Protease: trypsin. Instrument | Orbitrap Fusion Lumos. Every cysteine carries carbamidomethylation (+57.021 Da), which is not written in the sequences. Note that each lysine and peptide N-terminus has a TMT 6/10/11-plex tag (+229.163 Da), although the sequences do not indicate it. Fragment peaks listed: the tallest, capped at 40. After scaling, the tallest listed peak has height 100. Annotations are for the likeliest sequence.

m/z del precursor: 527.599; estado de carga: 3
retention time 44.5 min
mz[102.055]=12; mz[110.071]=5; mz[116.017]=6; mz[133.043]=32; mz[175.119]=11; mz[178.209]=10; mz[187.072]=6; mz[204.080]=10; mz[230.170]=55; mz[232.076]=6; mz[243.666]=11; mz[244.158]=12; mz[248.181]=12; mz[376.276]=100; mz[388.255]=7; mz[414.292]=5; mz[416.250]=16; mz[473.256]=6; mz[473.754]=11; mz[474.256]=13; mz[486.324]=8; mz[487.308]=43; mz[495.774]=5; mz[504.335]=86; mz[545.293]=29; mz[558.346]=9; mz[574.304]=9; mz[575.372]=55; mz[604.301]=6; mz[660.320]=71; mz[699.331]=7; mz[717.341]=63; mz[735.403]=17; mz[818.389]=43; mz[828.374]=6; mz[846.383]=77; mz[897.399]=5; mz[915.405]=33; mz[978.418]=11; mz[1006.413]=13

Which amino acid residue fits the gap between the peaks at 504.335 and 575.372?
Between the peaks lies a gap of 71.037, matching alanine (A), for which the residue mass is 71.037.

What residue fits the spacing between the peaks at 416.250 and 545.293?
Gap of 129.043 observed, consistent with residue mass 129.043 for glutamate (E).

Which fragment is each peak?
y1+ = 376.276; y2+ = 504.335; y3+ = 575.372; y4+ = 735.403; b1+ = 416.250; b2+ = 545.293; b3+ = 660.320; b4+ = 717.341; b5+ = 846.383; b6+ = 1006.413; y2-H2O+ = 486.324; y2-NH3+ = 487.308; y2-NH3++ = 244.158; y3-NH3+ = 558.346; b4-H2O+ = 699.331; b5-H2O+ = 828.374; a1+ = 388.255; a5+ = 818.389; a6+ = 978.418; internal GE = 187.072; internal CA-CO = 204.080; internal CA = 232.076; E immonium = 102.055; C(cam) immonium = 133.043; intact tag = 230.170

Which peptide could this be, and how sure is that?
{"WEN(deam)GECAQK": "near certain"}

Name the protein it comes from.
Beta-lactoglobulin (LGB, P02754, Bos taurus), residues 77 to 85.

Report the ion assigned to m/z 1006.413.
Assignment for m/z 1006.413: b6+, i.e. the first 6 residues (WENGEC), charge 1+.

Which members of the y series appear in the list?
y1, y2, y3 and y4.